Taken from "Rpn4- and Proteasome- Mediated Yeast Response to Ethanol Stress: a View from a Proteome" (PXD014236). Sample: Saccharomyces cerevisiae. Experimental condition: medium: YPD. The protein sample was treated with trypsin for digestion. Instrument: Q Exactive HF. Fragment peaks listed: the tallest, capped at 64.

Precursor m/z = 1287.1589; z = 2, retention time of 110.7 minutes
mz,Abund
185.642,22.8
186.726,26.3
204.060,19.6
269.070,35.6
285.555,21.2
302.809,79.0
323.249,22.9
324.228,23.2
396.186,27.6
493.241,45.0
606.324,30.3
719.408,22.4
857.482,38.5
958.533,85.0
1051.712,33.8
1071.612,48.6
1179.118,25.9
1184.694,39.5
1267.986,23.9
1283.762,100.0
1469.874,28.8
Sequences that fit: {"AAQDSEAGDGTTSVVILTGALLGAAER": "60%"}
Measured neutral mass: 2572.303 Da
Matched peaks: y9 857.482, y10 958.533, y11 1071.612, y12 1184.694, y13 1283.762, y15 1469.874